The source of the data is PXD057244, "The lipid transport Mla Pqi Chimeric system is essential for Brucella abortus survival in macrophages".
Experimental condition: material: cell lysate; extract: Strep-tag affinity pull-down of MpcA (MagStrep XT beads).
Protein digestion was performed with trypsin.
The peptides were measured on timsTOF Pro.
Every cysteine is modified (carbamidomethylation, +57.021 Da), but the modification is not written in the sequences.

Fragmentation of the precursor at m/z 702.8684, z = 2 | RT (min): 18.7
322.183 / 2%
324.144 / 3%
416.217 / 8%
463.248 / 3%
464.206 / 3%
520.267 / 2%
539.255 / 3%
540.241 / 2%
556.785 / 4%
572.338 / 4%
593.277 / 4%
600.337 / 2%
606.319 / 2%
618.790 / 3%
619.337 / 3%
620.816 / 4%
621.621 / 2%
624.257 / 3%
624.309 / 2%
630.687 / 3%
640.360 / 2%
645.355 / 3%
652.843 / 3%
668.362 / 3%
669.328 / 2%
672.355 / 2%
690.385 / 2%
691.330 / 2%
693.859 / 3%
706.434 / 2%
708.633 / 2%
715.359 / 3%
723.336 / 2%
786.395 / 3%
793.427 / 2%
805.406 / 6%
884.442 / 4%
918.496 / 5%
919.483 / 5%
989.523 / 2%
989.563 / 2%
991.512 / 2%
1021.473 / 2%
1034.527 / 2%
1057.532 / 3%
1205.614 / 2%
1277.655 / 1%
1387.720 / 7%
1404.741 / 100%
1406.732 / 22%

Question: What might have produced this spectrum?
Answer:
1. KATDALDAVGNTTK | 99%

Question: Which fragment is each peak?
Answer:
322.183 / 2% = unassigned
324.144 / 3% = unassigned
416.217 / 8% = b4
463.248 / 3% = y4
464.206 / 3% = unassigned
520.267 / 2% = y5
539.255 / 3% = unassigned
540.241 / 2% = unassigned
556.785 / 4% = unassigned
572.338 / 4% = a6
593.277 / 4% = unassigned
600.337 / 2% = b6
606.319 / 2% = unassigned
618.790 / 3% = unassigned
619.337 / 3% = y6
620.816 / 4% = b13-H2O²⁺
621.621 / 2% = unassigned
624.257 / 3% = unassigned
624.309 / 2% = unassigned
630.687 / 3% = unassigned
640.360 / 2% = unassigned
645.355 / 3% = unassigned
652.843 / 3% = unassigned
668.362 / 3% = unassigned
669.328 / 2% = unassigned
672.355 / 2% = y7-H2O
690.385 / 2% = y7
691.330 / 2% = unassigned
693.859 / 3% = precursor-H2O²⁺
706.434 / 2% = unassigned
708.633 / 2% = unassigned
715.359 / 3% = b7
723.336 / 2% = unassigned
786.395 / 3% = b8
793.427 / 2% = unassigned
805.406 / 6% = y8
884.442 / 4% = unassigned
918.496 / 5% = y9
919.483 / 5% = unassigned
989.523 / 2% = y10
989.563 / 2% = unassigned
991.512 / 2% = unassigned
1021.473 / 2% = unassigned
1034.527 / 2% = unassigned
1057.532 / 3% = unassigned
1205.614 / 2% = y12
1277.655 / 1% = unassigned
1387.720 / 7% = unassigned
1404.741 / 100% = precursor
1406.732 / 22% = unassigned

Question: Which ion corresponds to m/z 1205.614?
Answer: At m/z 1205.614: y12, corresponding to the last 12 residues (TDALDAVGNTTK), charge 1+.

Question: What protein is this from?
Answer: K(+)-insensitive pyrophosphate-energized proton pump (hppA, Q57DX9), residues 458 to 471.

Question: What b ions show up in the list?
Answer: b4, b6, b7 and b8.